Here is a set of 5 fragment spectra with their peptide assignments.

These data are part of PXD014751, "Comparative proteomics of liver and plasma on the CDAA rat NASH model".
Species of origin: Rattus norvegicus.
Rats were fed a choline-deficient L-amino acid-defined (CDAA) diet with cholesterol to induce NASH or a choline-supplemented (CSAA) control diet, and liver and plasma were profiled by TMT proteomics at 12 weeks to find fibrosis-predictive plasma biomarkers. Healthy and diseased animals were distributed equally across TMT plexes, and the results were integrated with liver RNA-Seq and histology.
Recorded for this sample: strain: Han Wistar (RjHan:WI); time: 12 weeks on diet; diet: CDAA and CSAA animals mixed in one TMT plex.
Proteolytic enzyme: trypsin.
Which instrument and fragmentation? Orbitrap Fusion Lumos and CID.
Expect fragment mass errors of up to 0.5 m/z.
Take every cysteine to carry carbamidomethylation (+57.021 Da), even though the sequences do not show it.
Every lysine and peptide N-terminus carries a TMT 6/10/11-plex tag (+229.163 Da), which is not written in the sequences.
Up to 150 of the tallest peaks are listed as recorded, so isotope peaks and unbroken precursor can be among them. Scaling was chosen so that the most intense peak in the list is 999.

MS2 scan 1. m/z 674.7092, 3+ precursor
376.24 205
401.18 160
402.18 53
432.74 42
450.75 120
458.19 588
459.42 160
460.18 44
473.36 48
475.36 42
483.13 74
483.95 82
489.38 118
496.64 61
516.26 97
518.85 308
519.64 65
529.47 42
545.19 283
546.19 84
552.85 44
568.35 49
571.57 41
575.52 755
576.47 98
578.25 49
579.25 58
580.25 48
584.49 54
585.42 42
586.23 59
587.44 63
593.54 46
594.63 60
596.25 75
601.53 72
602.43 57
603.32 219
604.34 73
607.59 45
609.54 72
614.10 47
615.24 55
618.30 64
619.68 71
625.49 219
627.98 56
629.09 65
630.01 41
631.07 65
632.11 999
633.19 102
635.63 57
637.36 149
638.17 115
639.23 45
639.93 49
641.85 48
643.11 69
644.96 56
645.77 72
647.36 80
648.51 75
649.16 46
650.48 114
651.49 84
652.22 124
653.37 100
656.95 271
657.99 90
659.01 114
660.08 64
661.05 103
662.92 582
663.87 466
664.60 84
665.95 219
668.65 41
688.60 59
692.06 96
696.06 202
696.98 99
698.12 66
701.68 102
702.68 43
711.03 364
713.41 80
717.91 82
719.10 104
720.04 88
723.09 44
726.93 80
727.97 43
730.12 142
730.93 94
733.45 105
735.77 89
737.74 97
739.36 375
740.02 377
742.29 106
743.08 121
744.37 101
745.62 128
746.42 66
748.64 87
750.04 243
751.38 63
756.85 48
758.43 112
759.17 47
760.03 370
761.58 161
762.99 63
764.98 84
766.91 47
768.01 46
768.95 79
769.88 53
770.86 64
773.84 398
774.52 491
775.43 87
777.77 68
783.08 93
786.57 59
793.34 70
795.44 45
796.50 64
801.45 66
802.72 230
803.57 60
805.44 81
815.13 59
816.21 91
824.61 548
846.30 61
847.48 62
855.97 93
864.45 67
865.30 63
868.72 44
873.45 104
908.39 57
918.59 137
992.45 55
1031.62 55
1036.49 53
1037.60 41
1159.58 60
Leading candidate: TFFAVIGALLQSSGPER
Reliability: secure
Mass error: -4.5 ppm
Bonds covered: 9 of 16
Fragment ions: y3 = 401.18; y3 isotope = 402.18; y4 = 458.19; b8++ = 518.85; y5 = 545.19; y5 isotope = 546.19; b9++ = 575.52; y6 or b10++ = 632.11; b11++ = 696.06; b12++ = 739.36; y7-H2O = 742.29; y7 = 760.03; b13-H2O++ = 773.84; b13++ = 783.08; b5 = 795.44; y8 = 873.45; b6 = 908.39; b8 = 1036.49; b8 isotope = 1037.60

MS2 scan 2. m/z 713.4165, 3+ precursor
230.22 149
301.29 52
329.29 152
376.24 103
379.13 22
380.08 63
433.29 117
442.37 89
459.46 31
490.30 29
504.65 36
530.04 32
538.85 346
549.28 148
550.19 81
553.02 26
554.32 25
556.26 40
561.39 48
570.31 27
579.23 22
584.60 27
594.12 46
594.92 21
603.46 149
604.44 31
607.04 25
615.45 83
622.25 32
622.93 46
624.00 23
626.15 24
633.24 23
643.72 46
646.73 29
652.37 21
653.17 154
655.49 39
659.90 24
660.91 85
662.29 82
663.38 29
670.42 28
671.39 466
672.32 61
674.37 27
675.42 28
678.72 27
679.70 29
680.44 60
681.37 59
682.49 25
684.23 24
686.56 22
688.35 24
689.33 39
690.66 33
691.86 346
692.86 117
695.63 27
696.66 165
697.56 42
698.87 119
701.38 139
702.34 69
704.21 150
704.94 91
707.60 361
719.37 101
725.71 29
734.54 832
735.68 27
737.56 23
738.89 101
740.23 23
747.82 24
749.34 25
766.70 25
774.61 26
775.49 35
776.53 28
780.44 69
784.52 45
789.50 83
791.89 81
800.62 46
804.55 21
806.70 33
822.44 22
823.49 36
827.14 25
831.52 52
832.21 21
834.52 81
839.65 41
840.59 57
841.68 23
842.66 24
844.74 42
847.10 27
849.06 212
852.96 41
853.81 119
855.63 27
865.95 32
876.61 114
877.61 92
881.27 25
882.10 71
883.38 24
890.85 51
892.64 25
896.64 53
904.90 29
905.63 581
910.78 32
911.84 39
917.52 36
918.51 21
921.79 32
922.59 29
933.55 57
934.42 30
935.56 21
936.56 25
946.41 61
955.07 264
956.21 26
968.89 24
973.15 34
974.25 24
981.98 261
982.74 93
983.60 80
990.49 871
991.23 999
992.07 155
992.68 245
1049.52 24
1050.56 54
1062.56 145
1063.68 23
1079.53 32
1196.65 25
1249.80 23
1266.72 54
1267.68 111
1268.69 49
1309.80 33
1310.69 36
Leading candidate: VINDYVEKGTQGK
Reliability: secure
Mass error: -3.5 ppm
Bonds covered: 12 of 12
Fragment ions: b1 = 329.29; y1 = 376.24; y2 = 433.29; b2 = 442.37; y6++ = 538.85; y3 = 561.39; y7++ = 603.46; y8++ = 653.17; y4 = 662.29; y4 isotope = 663.38; b4 = 671.39; b4 isotope = 672.32; y5-H2O or b8-H2O++ = 701.38; p-H2O+++ = 707.60; y5 = 719.37; y9++ = 734.54; b9++ = 738.89; b10++ = 789.50; y10++ = 791.89; b5 = 834.52; y11++ = 849.06; b11++ = 853.81; y12++ = 905.63; b6 = 933.55; b6 isotope = 934.42; b7 = 1062.56; b7 isotope = 1063.68

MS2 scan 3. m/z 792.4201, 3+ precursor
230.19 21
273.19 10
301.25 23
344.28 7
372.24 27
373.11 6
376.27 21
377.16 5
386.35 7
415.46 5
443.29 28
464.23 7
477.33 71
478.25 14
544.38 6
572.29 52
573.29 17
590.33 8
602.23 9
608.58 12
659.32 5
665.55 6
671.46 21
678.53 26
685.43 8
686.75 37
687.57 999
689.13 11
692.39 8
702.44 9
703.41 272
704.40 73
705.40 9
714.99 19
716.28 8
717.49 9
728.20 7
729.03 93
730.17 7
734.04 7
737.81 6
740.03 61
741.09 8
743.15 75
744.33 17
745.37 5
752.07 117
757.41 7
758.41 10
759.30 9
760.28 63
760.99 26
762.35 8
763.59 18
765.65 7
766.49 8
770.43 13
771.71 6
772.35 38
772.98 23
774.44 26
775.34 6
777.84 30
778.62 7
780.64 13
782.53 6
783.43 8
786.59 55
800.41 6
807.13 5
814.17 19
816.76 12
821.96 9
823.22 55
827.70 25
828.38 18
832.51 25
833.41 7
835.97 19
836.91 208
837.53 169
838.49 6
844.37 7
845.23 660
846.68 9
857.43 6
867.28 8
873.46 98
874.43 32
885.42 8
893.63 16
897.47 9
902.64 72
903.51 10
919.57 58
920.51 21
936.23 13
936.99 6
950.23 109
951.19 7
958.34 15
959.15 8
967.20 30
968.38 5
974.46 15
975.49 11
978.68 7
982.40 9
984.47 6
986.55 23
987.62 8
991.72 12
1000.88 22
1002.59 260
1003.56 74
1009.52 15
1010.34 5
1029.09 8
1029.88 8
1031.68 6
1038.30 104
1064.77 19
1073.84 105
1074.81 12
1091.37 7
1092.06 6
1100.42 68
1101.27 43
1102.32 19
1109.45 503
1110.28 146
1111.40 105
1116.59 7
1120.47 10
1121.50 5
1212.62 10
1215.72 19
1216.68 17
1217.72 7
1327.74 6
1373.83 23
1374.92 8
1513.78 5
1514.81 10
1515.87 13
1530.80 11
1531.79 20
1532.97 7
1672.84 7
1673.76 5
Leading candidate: AAAEDGEEPKSEPETK
Reliability: secure
Mass error: -3.7 ppm
Bonds covered: 12 of 15
Fragment ions: b1 = 301.25; b2 = 372.24; b2 isotope = 373.11; y1 = 376.27; y1 isotope = 377.16; b3 = 443.29; y2 = 477.33; y2 isotope = 478.25; b4 = 572.29; b4 isotope = 573.29; y8-H2O++ = 678.53; y8++ = 687.57; y4 = 703.41; y4 isotope = 704.40; b10++ = 729.03; y9-H2O++ = 743.15; y9++ = 752.07; b11++ = 772.35; p-H2O+++ = 786.59; y5 = 832.51; y5 isotope = 833.41; b12++ = 836.91; y11++ = 845.23; b7 = 873.46; b7 isotope = 874.43; y6 = 919.57; y6 isotope = 920.51; b14++ = 950.23; y13++ = 967.20; b8 or y14++ = 1002.59; y15++ = 1038.30; y8 = 1373.83; y8 isotope = 1374.92

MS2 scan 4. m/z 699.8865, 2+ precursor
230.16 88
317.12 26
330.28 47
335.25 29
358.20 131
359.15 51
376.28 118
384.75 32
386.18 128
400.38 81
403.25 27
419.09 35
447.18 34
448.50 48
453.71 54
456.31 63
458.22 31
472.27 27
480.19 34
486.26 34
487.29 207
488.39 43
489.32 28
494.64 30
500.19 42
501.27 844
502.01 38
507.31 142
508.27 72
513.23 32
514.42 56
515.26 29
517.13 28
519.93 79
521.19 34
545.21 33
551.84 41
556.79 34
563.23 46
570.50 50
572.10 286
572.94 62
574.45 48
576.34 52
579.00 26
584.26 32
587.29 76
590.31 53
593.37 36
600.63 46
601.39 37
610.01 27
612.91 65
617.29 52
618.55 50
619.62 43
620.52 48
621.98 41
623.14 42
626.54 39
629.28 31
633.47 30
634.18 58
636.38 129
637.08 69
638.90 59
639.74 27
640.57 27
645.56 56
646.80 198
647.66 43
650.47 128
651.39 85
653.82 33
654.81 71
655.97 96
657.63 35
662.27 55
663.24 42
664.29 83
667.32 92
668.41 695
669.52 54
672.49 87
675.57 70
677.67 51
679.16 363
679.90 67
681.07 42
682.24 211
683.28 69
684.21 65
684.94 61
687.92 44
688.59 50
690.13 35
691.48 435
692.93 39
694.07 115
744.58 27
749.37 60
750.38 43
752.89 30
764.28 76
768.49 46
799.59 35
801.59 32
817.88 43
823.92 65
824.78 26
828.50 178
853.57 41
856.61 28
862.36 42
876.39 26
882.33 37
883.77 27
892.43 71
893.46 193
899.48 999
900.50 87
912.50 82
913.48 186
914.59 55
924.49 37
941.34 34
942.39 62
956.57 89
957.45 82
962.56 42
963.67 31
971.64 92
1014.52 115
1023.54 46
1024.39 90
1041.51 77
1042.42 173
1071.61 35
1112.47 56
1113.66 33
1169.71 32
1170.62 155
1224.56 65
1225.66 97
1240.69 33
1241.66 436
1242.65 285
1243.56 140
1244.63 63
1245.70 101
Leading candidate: QEYLEMK
Reliability: probable
Mass error: -3.3 ppm
Bonds covered: 6 of 6
Fragment ions: a1 = 330.28; b1 = 358.20; y1 = 376.28; b2 = 487.29; b2 isotope = 488.39; y2 = 507.31; y3 = 636.38; b3 = 650.47; b5 = 892.43; y5 = 912.50; y6 = 1041.51

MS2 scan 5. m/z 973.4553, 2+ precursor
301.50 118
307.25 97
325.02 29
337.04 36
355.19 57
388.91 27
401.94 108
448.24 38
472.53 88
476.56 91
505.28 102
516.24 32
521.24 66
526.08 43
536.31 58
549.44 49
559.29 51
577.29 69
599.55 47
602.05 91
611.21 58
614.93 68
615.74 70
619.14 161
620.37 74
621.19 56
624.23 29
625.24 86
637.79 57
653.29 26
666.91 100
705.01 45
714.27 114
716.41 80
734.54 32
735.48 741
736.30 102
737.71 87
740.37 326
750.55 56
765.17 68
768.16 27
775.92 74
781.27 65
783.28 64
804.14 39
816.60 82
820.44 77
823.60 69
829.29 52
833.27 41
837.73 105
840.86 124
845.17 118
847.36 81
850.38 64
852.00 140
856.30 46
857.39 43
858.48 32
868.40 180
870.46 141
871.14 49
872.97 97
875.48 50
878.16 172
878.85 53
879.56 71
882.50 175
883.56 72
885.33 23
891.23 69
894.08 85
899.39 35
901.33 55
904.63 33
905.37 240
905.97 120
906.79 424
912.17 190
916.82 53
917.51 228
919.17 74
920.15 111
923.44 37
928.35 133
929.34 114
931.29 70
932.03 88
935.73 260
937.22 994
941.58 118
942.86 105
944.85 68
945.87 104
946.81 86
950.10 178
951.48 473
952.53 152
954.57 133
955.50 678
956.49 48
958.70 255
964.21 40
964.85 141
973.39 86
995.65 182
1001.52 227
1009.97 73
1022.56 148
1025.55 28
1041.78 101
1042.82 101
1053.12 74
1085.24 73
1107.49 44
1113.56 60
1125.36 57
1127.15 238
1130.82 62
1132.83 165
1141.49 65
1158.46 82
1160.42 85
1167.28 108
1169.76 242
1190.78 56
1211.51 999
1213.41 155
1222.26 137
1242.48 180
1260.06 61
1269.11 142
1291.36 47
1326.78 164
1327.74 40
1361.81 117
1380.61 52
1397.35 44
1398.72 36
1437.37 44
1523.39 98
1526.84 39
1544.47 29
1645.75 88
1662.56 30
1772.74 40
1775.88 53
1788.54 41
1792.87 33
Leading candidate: ATFADFCAQGAEICR
Reliability: secure
Mass error: -3.3 ppm
Bonds covered: 9 of 14
Fragment ions: b1 = 301.50; y3 = 448.24; a3 = 521.24; b3 = 549.44; y4-H2O = 559.29; y4 = 577.29; b5 = 735.48; b5 isotope = 736.30; b6 = 882.50; b6 isotope = 883.56; y8 = 904.63; b8 = 1113.56; y10 = 1211.51; y11 = 1326.78; y11 isotope = 1327.74; y12-NH3 = 1380.61; y13-H2O = 1526.84; y14 = 1645.75